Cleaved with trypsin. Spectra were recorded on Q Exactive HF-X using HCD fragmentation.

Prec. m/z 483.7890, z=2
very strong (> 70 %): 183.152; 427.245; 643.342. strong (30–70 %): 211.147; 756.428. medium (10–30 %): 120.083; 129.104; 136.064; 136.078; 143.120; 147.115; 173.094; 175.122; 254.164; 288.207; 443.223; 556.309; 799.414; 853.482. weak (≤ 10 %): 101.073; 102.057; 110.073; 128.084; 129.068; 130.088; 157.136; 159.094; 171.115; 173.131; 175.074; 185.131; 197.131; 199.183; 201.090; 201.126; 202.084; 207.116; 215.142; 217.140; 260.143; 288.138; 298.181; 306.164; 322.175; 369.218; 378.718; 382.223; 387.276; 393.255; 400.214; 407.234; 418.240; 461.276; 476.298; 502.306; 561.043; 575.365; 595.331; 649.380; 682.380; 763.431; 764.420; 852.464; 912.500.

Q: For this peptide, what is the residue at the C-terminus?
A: R = arginine.

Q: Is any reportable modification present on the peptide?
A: No, there is none to report.

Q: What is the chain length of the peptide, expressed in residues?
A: 8 amino acid residues.

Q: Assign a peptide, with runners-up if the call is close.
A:
1) LPISIHMR - confident, 99%

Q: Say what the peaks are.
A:
imm. H	110.07
IS-CO internal	173.13
y1+	175.12
a2+	183.15
IS internal	201.13
b2+	211.15
PIS internal	298.18
y2+	306.16
y5++	322.18
y6++	378.72
b4-H2O+	393.26
y7-H2O++	418.24
y7++	427.25
y3+	443.22
y4+	556.31
y5+	643.34
y6+	756.43
y7+	853.48

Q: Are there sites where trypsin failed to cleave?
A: No site was missed.